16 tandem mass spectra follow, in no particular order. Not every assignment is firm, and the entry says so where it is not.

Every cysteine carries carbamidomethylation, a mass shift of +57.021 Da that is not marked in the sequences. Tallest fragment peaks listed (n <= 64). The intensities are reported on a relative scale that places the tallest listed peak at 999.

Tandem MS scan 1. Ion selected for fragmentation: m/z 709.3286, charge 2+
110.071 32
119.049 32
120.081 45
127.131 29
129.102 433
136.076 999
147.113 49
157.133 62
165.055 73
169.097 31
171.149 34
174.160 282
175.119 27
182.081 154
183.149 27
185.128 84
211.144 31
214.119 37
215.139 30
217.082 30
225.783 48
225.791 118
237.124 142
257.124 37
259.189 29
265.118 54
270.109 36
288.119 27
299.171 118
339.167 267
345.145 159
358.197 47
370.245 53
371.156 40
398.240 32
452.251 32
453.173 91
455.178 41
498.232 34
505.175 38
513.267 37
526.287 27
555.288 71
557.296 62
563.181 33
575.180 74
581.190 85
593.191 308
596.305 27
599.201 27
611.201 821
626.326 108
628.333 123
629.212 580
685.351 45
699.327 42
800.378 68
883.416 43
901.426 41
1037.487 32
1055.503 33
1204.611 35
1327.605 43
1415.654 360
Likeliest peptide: IANVDTADTATYY
Confidence in the match: secure
Monoisotopic mass: 1416.6409 Da | Explained intensity: 28% | Protein match: Immunoglobulin heavy variable 8-8 (Ighv8-8, A0A0A6YXQ0) | Residues: 103-115 | Organism: Mus musculus | Specificity: one end was not made by the enzyme
Assignments:
* 136.076 = Y immonium
* 157.133 = a2
* 182.081 = y1
* 185.128 = b2
* 270.109 = internal-DTA-H2O
* 288.119 = internal-DTA
* 299.171 = b3
* 345.145 = y2
* 370.245 = a4
* 398.240 = b4
* 513.267 = b5
* 596.305 = b6-H2O
* 685.351 = b7
* 800.378 = b8
* 883.416 = b9-H2O
* 901.426 = b9
* 1055.503 = b11-H2O

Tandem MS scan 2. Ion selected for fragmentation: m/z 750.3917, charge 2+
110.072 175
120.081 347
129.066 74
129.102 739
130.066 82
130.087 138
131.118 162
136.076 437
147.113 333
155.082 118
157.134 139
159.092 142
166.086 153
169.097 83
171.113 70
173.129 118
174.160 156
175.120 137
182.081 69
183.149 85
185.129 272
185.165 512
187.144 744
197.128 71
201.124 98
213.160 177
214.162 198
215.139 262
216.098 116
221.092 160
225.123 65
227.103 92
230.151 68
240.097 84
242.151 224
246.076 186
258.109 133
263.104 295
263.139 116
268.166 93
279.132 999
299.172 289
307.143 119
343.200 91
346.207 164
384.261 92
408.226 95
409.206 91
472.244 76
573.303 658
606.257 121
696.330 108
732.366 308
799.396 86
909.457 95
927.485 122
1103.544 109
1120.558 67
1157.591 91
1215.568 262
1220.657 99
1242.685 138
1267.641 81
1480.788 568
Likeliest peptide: TLQETKPEPPVNF
Confidence in the match: secure
Monoisotopic mass: 1498.7668 Da | Explained intensity: 27% | Protein match: Protein-L-isoaspartate O-methyltransferase domain-containing protein 2 (Pcmtd2, Q8BHD8) | Residues: 323-335 | Organism: Mus musculus | Specificity: one end was not made by the enzyme
Assignments:
* 120.081 = F immonium
* 166.086 = y1
* 187.144 = a2
* 197.128 = b2-H2O
* 215.139 = b2
* 263.104 = y2-NH3
* 343.200 = b3
* 408.226 = internal-PPVN
* 472.244 = b4
* 573.303 = y5
* 799.396 = y7
* 909.457 = b8-H2O
* 927.485 = b8
* 1157.591 = y10
* 1220.657 = b11
* 1267.641 = y11-H2O

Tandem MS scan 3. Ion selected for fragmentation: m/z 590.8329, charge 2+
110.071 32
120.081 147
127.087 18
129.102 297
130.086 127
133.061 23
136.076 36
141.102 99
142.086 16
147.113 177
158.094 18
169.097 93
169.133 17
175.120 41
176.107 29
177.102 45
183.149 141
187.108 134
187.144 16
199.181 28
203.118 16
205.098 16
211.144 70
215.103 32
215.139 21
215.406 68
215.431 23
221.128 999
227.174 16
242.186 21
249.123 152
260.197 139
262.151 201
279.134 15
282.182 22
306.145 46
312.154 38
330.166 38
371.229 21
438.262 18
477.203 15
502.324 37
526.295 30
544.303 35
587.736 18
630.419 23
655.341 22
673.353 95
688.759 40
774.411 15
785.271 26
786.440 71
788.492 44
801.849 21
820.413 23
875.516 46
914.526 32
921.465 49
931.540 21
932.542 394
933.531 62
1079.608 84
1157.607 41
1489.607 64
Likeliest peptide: TFGSGTKLEIK
Confidence in the match: probable
Runners-up: TFGSGTKLELK (outside chance)
Monoisotopic mass: 1179.6499 Da | Explained intensity: 61% | Specificity: one end was not made by the enzyme
Assignments, taking the likeliest candidate:
* 120.081 = F immonium
* 129.102 = y1-H2O
* 130.086 = y1-NH3
* 147.113 = y1
* 177.102 = internal-FG-CO
* 205.098 = internal-FG
* 221.128 = a2
* 242.186 = y2-H2O
* 249.123 = b2
* 260.197 = y2
* 306.145 = b3
* 371.229 = y3-H2O
* 438.262 = y8++
* 502.324 = y4
* 630.419 = y5
* 774.411 = b8-H2O
* 788.492 = y7
* 875.516 = y8
* 914.526 = y9-H2O
* 921.465 = b9
* 932.542 = y9
* 1079.608 = y10

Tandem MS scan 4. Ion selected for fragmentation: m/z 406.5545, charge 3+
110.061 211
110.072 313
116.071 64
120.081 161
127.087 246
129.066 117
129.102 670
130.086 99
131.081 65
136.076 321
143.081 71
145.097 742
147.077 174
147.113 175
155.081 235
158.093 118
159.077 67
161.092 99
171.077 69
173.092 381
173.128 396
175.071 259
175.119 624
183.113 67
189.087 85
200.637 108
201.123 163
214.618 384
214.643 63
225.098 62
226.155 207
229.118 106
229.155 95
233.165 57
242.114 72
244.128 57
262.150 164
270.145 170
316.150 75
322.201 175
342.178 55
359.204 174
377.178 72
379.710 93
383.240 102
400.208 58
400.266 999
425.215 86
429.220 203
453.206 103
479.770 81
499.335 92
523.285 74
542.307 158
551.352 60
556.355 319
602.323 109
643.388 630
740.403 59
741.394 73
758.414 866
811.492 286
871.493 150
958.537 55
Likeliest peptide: ATSSLDSGVPKR
Confidence in the match: secure
Monoisotopic mass: 1216.6412 Da | Explained intensity: 61% | Specificity: one end was not made by the enzyme
Assignments:
* 145.097 = a2
* 147.077 = internal-SS-CO
* 155.081 = b2-H2O
* 158.093 = y1-NH3
* 161.092 = internal-TS-CO
* 171.077 = internal-TS-H2O
* 173.092 = b2
* 173.128 = internal-SL-CO
* 175.071 = internal-SS
* 175.119 = y1
* 183.113 = internal-SL-H2O
* 189.087 = internal-TS
* 200.637 = y3++
* 201.123 = internal-SL
* 226.155 = internal-PK
* 229.118 = internal-LD
* 242.114 = b3-H2O
* 244.128 = internal-SGV
* 316.150 = internal-SLD
* 322.201 = y6++
* 379.710 = y7++
* 383.240 = y3-NH3
* 400.266 = y3
* 479.770 = y9++
* 499.335 = y4
* 523.285 = y10++
* 556.355 = y5
* 643.388 = y6
* 740.403 = y7-H2O
* 741.394 = y7-NH3
* 758.414 = y7
* 871.493 = y8
* 958.537 = y9

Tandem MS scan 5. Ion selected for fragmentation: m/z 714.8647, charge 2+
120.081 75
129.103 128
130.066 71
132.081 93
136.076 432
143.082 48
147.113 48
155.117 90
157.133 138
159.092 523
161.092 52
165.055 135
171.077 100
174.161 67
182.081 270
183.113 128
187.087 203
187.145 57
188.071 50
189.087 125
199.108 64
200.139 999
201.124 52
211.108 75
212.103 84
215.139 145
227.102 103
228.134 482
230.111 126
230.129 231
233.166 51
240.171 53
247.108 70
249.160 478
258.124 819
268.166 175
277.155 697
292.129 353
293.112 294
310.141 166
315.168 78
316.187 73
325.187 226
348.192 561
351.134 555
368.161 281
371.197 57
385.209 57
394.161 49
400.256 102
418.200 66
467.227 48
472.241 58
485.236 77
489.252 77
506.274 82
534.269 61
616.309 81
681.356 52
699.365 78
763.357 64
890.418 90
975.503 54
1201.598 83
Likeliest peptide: NIPELVNMGQWK
Confidence in the match: outside chance
Assignments:
* 129.103 = y1-H2O
* 147.113 = y1
* 159.092 = W immonium
* 200.139 = a2
* 211.108 = b2-NH3
* 228.134 = b2
* 325.187 = b3
* 763.357 = y6
* 975.503 = y8
* 1201.598 = y10

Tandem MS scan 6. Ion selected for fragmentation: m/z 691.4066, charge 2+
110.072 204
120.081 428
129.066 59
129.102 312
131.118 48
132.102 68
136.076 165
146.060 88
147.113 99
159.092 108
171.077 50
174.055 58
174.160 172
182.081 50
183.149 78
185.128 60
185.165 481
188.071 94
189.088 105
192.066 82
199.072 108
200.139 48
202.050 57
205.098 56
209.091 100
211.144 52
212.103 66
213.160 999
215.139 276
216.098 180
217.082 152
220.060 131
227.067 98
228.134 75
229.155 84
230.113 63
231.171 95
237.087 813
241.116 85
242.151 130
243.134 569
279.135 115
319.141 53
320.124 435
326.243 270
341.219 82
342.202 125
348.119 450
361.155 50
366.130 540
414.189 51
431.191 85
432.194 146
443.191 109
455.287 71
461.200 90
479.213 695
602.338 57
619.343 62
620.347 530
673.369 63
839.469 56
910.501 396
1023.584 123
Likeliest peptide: SQADKPVLAIQVL
Confidence in the match: probable
Monoisotopic mass: 1380.7977 Da | Explained intensity: 20% | Protein match: Y-box-binding protein 2 (Ybx2, Q9Z2C8) | Residues: 85-97 | Organism: Mus musculus | Specificity: one end was not made by the enzyme
Assignments:
* 132.102 = y1
* 199.072 = b2-NH3
* 213.160 = y2-H2O
* 216.098 = b2
* 231.171 = y2
* 341.219 = y3-H2O
* 342.202 = y3-NH3
* 455.287 = y4-NH3
* 839.469 = b8
* 910.501 = b9
* 1023.584 = b10

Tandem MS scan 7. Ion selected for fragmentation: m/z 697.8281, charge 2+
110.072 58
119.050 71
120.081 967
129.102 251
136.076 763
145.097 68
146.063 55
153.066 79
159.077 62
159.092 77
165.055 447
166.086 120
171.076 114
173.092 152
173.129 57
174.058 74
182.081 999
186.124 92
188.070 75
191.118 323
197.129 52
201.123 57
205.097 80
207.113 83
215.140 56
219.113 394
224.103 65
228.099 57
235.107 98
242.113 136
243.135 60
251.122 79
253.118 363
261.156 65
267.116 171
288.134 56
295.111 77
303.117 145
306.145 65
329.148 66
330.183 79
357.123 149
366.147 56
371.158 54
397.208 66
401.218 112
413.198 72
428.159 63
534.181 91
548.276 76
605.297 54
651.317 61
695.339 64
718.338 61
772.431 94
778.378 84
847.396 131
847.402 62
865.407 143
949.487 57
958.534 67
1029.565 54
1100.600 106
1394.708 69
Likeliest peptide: FAFSLETSASTAY
Confidence in the match: favoured
Assignments:
* 120.081 = F immonium
* 136.076 = Y immonium
* 145.097 = internal-TA-CO
* 159.077 = internal-SA
* 173.092 = internal-TA
* 173.129 = internal-SL-CO
* 182.081 = y1
* 191.118 = a2
* 201.123 = internal-SL
* 215.140 = internal-LE-CO
* 219.113 = b2
* 235.107 = y2-H2O
* 243.135 = internal-LE
* 253.118 = y2
* 288.134 = internal-AFS-H2O
* 306.145 = internal-AFS
* 548.276 = b5-H2O
* 695.339 = b6
* 778.378 = b7-H2O
* 865.407 = b8-H2O

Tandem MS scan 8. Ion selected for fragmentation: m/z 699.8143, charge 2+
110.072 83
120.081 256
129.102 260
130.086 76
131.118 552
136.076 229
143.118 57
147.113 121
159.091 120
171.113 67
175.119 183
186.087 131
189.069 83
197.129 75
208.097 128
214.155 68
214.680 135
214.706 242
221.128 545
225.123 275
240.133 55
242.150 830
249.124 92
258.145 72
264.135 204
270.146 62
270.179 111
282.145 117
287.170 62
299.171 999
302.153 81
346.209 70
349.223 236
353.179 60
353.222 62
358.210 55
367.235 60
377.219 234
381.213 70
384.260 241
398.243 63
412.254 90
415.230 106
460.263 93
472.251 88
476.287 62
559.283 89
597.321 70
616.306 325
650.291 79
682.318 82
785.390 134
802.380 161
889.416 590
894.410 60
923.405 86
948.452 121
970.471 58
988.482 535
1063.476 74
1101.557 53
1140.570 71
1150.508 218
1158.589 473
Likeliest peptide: TFSDYGMHWVR
Confidence in the match: probable
Monoisotopic mass: 1397.6187 Da | Explained intensity: 20% | Specificity: one end was not made by the enzyme
Assignments:
* 110.072 = H immonium
* 120.081 = F immonium
* 136.076 = Y immonium
* 159.091 = W immonium
* 175.119 = y1
* 221.128 = a2
* 249.124 = b2
* 460.263 = y3
* 597.321 = y4
* 785.390 = y6
* 948.452 = y7
* 1063.476 = y8
* 1150.508 = y9

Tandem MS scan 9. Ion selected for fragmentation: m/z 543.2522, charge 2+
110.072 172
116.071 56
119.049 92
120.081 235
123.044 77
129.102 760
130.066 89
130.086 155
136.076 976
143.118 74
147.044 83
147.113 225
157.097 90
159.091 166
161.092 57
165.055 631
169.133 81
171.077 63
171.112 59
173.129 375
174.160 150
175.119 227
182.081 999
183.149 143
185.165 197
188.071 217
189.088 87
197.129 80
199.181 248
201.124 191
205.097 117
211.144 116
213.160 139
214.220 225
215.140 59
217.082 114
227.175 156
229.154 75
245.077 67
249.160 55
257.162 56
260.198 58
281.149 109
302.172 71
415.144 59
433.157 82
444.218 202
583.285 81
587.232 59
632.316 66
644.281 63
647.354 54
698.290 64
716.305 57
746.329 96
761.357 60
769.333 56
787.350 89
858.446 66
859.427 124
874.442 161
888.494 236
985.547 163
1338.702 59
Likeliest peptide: SLTSEDTAVY
Confidence in the match: favoured
Assignments:
* 136.076 = Y immonium
* 173.129 = a2
* 182.081 = y1
* 201.124 = b2
* 281.149 = y2
* 302.172 = b3
* 433.157 = internal-TSED
* 716.305 = b7-H2O
* 787.350 = b8-H2O

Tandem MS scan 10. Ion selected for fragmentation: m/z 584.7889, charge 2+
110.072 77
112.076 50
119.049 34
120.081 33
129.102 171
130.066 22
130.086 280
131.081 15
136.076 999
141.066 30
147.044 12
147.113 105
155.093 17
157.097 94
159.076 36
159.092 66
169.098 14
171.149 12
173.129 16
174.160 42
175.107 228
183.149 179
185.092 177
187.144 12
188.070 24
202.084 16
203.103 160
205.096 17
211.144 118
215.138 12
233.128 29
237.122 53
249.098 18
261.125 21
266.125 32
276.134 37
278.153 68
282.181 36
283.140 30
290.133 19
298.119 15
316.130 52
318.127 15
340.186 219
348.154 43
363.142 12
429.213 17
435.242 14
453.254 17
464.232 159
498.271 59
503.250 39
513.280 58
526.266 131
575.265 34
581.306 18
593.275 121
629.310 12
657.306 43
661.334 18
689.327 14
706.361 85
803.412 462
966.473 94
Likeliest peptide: TTYPIEWMK
Confidence in the match: secure
Monoisotopic mass: 1167.5634 Da | Explained intensity: 80% | Specificity: one end was not made by the enzyme
Assignments:
* 129.102 = y1-H2O
* 130.086 = y1-NH3
* 136.076 = Y immonium
* 147.113 = y1
* 159.092 = W immonium
* 175.107 = a2
* 183.149 = internal-PI-CO
* 185.092 = b2-H2O
* 203.103 = b2
* 211.144 = internal-PI
* 261.125 = y2-NH3
* 278.153 = y2
* 290.133 = internal-WM-CO
* 298.119 = internal-EW-H2O
* 316.130 = internal-EW
* 318.127 = internal-WM
* 340.186 = internal-PIE
* 348.154 = b3-H2O
* 429.213 = internal-IEW
* 464.232 = y3
* 503.250 = internal-YPIE
* 526.266 = internal-PIEW
* 575.265 = y4-H2O
* 593.275 = y4
* 657.306 = internal-PIEWM
* 689.327 = y5-NH3
* 706.361 = y5
* 803.412 = y6
* 966.473 = y7

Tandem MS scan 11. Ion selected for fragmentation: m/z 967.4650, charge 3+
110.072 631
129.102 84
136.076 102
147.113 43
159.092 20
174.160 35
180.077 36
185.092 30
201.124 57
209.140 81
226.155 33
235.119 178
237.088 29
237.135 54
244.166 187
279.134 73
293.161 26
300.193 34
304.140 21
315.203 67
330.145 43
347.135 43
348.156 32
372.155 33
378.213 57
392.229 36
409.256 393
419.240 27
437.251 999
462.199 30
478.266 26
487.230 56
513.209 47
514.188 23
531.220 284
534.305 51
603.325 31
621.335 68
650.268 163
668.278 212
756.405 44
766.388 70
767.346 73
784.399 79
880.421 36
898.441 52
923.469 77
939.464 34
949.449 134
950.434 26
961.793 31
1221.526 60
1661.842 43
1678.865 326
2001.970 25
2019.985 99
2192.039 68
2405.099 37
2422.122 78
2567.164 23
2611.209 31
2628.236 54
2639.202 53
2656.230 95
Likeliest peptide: QRPEQGLEWIGRIDPEDGDTEYAPK as its M+1 isotope
Confidence in the match: probable
Monoisotopic mass: 2898.3784 Da | Explained intensity: 25% | Protein match: Immunoglobulin heavy variable 14-1 (Ighv14-1, A0A075B5R4) | Residues: 58-82 | Organism: Mus musculus
Assignments:
* 129.102 = y1-H2O
* 136.076 = Y immonium
* 147.113 = y1
* 159.092 = W immonium
* 226.155 = y2-H2O
* 244.166 = y2
* 315.203 = y3
* 478.266 = y4
* 1221.526 = y11
* 1661.842 = b14-NH3
* 1678.865 = b14
* 2001.970 = b17-H2O
* 2019.985 = b17
* 2192.039 = b19
* 2405.099 = b21-NH3
* 2422.122 = b21
* 2567.164 = b22-H2O
* 2628.236 = a23
* 2639.202 = b23-NH3
* 2656.230 = b23

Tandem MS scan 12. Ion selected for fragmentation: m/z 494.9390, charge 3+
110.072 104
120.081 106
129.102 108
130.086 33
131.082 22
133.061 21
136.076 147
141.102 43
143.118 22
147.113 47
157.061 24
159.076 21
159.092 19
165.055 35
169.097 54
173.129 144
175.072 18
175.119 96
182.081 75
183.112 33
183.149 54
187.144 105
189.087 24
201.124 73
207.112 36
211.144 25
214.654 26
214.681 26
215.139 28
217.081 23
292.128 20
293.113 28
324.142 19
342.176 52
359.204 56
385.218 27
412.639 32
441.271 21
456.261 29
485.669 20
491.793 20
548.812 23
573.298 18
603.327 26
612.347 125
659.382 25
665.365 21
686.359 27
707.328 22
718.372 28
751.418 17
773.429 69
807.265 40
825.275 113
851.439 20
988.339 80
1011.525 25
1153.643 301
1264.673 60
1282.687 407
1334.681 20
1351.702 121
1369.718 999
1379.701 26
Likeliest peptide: ISEGNTLRPGVPSR
Confidence in the match: secure
Monoisotopic mass: 1481.7950 Da | Explained intensity: 61% | Specificity: one end was not made by the enzyme
Assignments:
* 173.129 = a2
* 175.119 = y1
* 183.112 = b2-H2O
* 187.144 = internal-TL-CO
* 189.087 = internal-SE-CO
* 201.124 = b2
* 215.139 = internal-TL
* 217.081 = internal-SE
* 342.176 = y3-NH3
* 359.204 = y3
* 385.218 = y11+++
* 441.271 = y8++
* 491.793 = y9++
* 548.812 = y10++
* 612.347 = y6
* 751.418 = y7-NH3
* 1153.643 = y11
* 1264.673 = y12-H2O
* 1282.687 = y12
* 1351.702 = y13-H2O
* 1369.718 = y13

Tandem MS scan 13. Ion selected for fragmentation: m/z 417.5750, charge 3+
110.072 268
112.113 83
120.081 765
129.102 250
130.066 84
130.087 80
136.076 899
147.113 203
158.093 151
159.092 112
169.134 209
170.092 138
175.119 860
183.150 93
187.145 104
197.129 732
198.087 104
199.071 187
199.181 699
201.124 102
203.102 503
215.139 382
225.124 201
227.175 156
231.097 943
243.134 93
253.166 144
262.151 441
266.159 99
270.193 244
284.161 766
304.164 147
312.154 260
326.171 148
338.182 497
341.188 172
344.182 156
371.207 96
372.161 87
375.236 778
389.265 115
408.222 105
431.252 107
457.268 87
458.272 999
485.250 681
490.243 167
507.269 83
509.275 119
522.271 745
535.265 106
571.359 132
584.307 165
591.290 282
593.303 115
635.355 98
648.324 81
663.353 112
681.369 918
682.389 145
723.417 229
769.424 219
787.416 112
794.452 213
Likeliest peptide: IITELPVNSHK
Confidence in the match: secure
Monoisotopic mass: 1249.7030 Da | Explained intensity: 23% | Protein match: Ankyrin repeat, SAM and basic leucine zipper domain-containing protein 1 (Asz1, Q8VD46) | Residues: 377-387 | Organism: Mus musculus | Specificity: one end was not made by the enzyme
Assignments:
* 110.072 = H immonium
* 129.102 = y1-H2O
* 130.087 = y1-NH3
* 147.113 = y1
* 199.181 = a2
* 227.175 = b2
* 326.171 = internal-ITE-H2O
* 341.188 = y6++
* 344.182 = internal-ITE
* 371.207 = y3
* 457.268 = b4
* 485.250 = y4
* 535.265 = internal-PVNSH
* 663.353 = y6-H2O
* 681.369 = y6
* 794.452 = y7

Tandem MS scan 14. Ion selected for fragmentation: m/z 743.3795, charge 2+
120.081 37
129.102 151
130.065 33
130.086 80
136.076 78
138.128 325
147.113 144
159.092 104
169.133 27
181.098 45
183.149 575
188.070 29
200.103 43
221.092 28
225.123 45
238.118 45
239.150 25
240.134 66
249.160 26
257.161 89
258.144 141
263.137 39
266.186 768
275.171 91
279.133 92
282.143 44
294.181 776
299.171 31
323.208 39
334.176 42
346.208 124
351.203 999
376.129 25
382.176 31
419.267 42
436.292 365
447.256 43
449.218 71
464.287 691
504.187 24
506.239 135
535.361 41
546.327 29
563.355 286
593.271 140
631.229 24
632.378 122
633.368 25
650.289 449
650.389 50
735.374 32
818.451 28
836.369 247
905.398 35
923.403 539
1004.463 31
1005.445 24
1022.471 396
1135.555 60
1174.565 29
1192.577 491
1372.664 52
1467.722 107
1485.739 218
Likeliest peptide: [+26.0157]-GLPGLAGDLGEFGEK
Confidence in the match: outside chance
Assignments:
* 120.081 = F immonium
* 129.102 = y1-H2O
* 130.086 = y1-NH3
* 147.113 = y1
* 169.133 = a2
* 258.144 = y2-H2O
* 266.186 = a3
* 294.181 = b3
* 299.171 = internal-GLAG
* 323.208 = a4
* 351.203 = b4
* 436.292 = a5
* 464.287 = b5
* 1004.463 = y10-H2O
* 1005.445 = y10-NH3
* 1022.471 = y10
* 1135.555 = y11
* 1174.565 = y12-H2O
* 1192.577 = y12

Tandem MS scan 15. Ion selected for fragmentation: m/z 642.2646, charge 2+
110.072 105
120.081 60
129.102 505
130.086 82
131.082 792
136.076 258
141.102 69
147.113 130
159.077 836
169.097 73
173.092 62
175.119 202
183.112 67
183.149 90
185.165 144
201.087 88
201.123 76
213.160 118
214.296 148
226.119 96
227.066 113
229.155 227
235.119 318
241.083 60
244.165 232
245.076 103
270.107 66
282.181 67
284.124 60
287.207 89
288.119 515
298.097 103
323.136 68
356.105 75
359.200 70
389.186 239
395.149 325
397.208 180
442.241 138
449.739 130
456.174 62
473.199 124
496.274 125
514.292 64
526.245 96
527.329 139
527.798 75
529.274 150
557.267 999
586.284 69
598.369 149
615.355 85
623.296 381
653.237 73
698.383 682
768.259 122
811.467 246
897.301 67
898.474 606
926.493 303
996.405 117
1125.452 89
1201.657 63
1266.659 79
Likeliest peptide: SAEDEEPHCPL
Confidence in the match: secure
Monoisotopic mass: 1282.5136 Da | Explained intensity: 31% | Protein match: HDGF like 1 (Hdgfl1, Q2VPR5) | Residues: 213-223 | Organism: Mus musculus | Specificity: one end was not made by the enzyme
Assignments:
* 110.072 = H immonium
* 131.082 = a2
* 159.077 = b2
* 229.155 = y2
* 270.107 = b3-H2O
* 288.119 = b3
* 389.186 = y3
* 395.149 = internal-PHC
* 526.245 = y4
* 623.296 = y5
* 996.405 = y8
* 1125.452 = y9

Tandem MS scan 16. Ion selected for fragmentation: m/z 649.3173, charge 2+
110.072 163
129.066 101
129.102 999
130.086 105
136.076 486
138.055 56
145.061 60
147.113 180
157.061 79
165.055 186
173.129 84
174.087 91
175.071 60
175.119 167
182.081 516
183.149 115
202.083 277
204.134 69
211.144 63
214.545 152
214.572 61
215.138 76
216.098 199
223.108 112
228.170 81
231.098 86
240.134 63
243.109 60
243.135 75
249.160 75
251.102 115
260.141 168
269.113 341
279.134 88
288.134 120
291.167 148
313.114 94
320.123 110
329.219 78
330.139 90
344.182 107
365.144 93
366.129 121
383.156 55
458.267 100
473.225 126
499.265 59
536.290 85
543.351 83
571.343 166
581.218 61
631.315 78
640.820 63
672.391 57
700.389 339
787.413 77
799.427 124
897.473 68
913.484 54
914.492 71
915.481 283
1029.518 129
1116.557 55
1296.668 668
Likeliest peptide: KVTELESQNSY
Confidence in the match: secure
Monoisotopic mass: 1296.6198 Da | Explained intensity: 39% | Protein match: Coiled-coil domain-containing protein 54 (Ccdc54, Q9DAL3) | Residues: 139-149 | Organism: Mus musculus | Specificity: one end was not made by the enzyme
Assignments:
* 136.076 = Y immonium
* 182.081 = y1
* 211.144 = b2-NH3
* 228.170 = b2
* 251.102 = y2-H2O
* 269.113 = y2
* 329.219 = b3
* 330.139 = internal-SQN
* 344.182 = internal-TEL
* 365.144 = y3-H2O
* 366.129 = y3-NH3
* 383.156 = y3
* 458.267 = b4
* 473.225 = internal-TELE
* 543.351 = a5
* 571.343 = b5
* 581.218 = y5-NH3
* 672.391 = a6
* 700.389 = b6
* 787.413 = b7
* 897.473 = b8-H2O
* 915.481 = b8
* 1029.518 = b9
* 1116.557 = b10

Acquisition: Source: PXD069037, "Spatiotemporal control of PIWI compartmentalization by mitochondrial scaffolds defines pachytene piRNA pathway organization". This one is from Mus musculus. Proteins were proteolysed with trypsin. Acquisition was done on Q Exactive. Fragments with a clear isotope pattern were recalculated as singly charged ions.